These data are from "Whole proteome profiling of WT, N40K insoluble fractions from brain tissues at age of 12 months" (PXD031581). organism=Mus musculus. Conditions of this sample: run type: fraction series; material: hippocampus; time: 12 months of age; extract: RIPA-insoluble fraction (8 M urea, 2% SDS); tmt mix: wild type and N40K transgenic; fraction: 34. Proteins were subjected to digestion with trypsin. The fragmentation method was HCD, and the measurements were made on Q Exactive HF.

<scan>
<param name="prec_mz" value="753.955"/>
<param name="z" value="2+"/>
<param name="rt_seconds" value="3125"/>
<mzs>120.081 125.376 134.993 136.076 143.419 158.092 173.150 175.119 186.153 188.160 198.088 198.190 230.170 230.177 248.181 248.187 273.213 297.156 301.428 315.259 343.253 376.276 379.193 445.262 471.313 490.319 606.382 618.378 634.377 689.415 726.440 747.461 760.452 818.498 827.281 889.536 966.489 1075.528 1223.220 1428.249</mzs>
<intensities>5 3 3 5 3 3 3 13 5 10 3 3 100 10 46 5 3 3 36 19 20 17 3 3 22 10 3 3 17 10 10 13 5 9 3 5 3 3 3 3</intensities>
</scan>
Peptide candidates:
#1 [+229.1629]-LQYLAAQNK[+229.1629]	0.99
Chemical formula: C63[13C]8H117N15[15N]2O18 | Calculated monoisotopic mass: 1505.8972 Da | Intensity explained: 58% | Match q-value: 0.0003 | Protein: Ecotropic viral integration site 5 like (Evi5l, H3BKQ3) | Residues: 622-630 | Species: Mus musculus | Stretches of unproven order: none
Assignments:
136.076 → Y immonium
230.170 → intact tag
315.259 → a(1)
343.253 → b(1)
376.276 → y(1)
471.313 → b(2)
490.319 → y(2)
606.382 → a(3)
618.378 → y(3)
634.377 → b(3)
689.415 → y(4)
747.461 → b(4)
760.452 → y(5)
818.498 → b(5)
889.536 → b(6)